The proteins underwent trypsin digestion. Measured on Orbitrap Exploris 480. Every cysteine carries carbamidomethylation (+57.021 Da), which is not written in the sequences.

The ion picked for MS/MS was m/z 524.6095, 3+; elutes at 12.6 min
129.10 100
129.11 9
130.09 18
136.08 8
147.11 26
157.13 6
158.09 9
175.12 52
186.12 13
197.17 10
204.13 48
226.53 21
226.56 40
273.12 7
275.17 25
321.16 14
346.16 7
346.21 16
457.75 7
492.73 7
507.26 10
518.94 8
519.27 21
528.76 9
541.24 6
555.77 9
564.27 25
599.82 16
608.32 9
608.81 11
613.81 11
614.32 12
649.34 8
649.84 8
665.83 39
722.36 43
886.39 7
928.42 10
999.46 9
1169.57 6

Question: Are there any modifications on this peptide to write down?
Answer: No.

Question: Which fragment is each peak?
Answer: 147.11 [y1 +K] | 204.13 [y2 +G] | 275.17 [y3 +A] | 346.21 [y4 +A] | 608.32 [y13++] | 665.83 [y14++ +D] | 722.36 [y15++ +L] | 528.76 [b10++] | 564.27 [b11++ +A] | 613.81 [b12++ +V] | 649.34 [b13++ +A] | 129.10 [y1-H2O] | 130.09 [y1-NH3] | 186.12 [y2-H2O] | 614.32 [y7-NH3] | 555.77 [b11-NH3++] | 518.94 [parent-NH3+++] | 129.11 [imm R] | 649.84 [b13++ 13C]

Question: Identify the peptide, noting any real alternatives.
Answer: KLDNGRGAEDAVAAGK
Conf.: 99%

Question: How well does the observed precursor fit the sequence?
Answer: Theoretical m/z 524.6094; mass error +0.2 ppm.

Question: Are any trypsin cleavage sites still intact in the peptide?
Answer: missed=2; after K1 and R6.

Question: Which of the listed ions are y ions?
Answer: y1, y2, y3, y4, y13, y14 and y15.